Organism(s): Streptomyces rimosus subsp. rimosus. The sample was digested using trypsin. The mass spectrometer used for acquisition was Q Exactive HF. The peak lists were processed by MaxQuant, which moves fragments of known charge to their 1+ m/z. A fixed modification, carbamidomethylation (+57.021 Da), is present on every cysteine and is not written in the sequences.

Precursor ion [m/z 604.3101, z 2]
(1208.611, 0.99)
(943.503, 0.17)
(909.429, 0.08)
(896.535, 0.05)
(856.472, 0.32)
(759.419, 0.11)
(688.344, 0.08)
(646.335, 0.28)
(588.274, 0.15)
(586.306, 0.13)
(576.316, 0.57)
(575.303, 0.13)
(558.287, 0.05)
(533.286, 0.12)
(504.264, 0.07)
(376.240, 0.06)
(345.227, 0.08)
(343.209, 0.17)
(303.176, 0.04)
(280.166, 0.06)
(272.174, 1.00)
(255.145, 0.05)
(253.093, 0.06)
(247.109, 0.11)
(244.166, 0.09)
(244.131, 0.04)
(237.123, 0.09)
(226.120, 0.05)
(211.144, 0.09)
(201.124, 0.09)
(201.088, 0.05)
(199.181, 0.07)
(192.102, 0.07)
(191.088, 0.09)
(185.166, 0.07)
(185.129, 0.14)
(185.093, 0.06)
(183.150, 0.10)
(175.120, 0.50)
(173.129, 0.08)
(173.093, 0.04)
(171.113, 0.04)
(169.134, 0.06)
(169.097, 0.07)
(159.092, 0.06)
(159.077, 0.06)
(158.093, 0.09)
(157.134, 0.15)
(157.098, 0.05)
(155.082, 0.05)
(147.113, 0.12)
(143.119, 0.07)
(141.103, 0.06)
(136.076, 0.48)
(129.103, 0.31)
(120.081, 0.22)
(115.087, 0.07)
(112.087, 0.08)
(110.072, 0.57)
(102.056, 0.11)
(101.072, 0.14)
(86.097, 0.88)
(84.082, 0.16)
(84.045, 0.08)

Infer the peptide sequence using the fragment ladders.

The precursor at m/z 604.3101 with charge 2+ has a neutral mass of 1206.606 Da.

In the y series, reading runs from the C-terminus and begins at water plus a proton (19.018):
y1 175.120: +156.102 = R
y2 272.174: +97.054 = P
y4 504.264: +232.090 = a gap that fits M + T (order open)
y5 575.303: +71.039 = A
y6 646.335: +71.032 = A
y7 759.419: +113.084 = L/I
y8 856.472: +97.053 = P
y9 943.503: +87.031 = S
From the final y ion to the whole peptide (MH+): 264.11 = a gap that fits T + Y (order open)

Result: (264.11 Da)SPLAA(232.090 Da)PR, incomplete where a mass is shown. Leu and Ile weigh the same, so both are written L.

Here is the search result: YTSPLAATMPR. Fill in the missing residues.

YT accounts for the 264.11 gap (calc. 264.111).
TM accounts for the 232.090 gap (calc. 232.088).
The whole peptide comes to 1206.607 Da, against 1206.606 measured.

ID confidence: firm
Peak annotations: 175.12 y1 +R, 272.17 y2 +P, 504.26 y4 +TM, 575.30 y5 +A, 646.34 y6 +A, 759.42 y7 +L, 856.47 y8 +P, 943.50 y9 +S, 158.09 y1-17, 255.15 y2-17, 247.11 b2-18, 237.12 a2, 155.08 internal AT-18, 157.10 internal SP-28, 157.13 internal LA-28, 173.09 internal AT, 183.15 internal PL-28, 185.09 internal SP, 185.13 internal LA, 211.14 internal PL, 226.12 internal AAT-18, 244.13 internal AAT, 86.10 L/I immonium, 112.09 R-17 immonium, 136.08 Y immonium